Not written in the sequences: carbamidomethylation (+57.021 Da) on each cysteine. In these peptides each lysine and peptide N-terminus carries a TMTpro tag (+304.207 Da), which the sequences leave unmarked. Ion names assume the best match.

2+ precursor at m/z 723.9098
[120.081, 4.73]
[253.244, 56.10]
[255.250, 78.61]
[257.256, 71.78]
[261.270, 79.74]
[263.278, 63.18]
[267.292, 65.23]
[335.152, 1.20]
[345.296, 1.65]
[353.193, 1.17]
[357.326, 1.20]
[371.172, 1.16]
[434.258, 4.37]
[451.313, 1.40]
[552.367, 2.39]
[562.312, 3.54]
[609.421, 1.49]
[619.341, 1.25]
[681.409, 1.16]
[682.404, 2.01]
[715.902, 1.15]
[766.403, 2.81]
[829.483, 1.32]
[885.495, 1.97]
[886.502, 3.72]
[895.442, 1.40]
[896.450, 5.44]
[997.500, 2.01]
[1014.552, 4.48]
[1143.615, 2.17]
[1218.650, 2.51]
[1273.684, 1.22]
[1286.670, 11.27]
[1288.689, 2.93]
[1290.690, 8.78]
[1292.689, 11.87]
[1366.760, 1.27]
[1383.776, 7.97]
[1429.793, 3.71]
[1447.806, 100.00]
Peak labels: y_1 +K (451.313), y_2 +T (552.367), y_3 +E (681.409), y_5 +GF (885.495), b_1 +E (434.258), b_2 +Q (562.312), b_3 +G (619.341), b_4 +F (766.403), b_5 +E (895.442), imm F (120.081)
Best hit: EQGFETK
How sure: highly likely, 90%
Chemical formula: C52[13C]14H105N11[15N]4O20; Monoisotopic mass: 1445.8011 Da; Share of listed intensity explained: 4%; Bond coverage: 6 of 6; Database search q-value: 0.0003; Protein match: Adenosine kinase (ADK, P55262)

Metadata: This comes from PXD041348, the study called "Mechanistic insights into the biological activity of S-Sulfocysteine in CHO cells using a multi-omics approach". The sample was prepared from Cricetulus griseus. The sample: run type: fraction series; strain: CHO-K1 GS; material: cells; extract: tryptic peptides, high pH reversed-phase fraction; fraction: fraction 2. Cleavage enzyme: trypsin. Spectra from timsTOF Pro.